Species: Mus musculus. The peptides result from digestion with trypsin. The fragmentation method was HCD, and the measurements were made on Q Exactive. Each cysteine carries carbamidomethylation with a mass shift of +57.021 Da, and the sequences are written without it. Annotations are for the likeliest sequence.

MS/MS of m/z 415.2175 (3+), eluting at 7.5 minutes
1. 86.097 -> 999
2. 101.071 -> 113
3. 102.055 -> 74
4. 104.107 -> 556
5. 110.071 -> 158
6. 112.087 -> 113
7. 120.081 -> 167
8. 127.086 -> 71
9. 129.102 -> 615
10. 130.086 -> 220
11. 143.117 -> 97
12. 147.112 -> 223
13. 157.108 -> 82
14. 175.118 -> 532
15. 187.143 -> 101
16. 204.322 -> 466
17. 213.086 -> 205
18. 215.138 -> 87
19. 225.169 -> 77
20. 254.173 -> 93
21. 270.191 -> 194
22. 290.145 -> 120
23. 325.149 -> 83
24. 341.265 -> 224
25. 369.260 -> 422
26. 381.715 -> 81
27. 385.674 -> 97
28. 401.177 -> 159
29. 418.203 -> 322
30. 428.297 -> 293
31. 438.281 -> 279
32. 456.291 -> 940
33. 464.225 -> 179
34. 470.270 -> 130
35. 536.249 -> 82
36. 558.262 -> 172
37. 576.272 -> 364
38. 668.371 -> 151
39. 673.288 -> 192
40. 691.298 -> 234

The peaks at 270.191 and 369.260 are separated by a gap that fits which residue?
The observed gap, 99.069, agrees with the residue mass of valine (V), 99.068.

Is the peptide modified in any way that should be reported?
The answer is no.

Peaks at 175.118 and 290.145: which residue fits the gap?
The gap is 115.027, which matches aspartate (D), residue mass 115.027.

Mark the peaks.
y1 = 175.12 | y2 = 290.15 | y3 = 418.20 | y5 = 576.27 | y6 = 691.30 | b2 = 270.19 | b3 = 369.26 | b4 = 456.29 | b6 = 668.37 | y1-H2O = 157.11 | y3-NH3 = 401.18 | y5-H2O = 558.26 | y6-H2O = 673.29 | y7-H2O++ = 385.67 | b2-NH3++ = 127.09 | b4-H2O = 438.28 | a3 = 341.27 | a4 = 428.30 | int PD = 213.09 | Imm-L/I = 86.10 | Imm-Q = 101.07 | Imm-R-NH3 = 112.09

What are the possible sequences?
* RLVSPDGTQDR (0.99)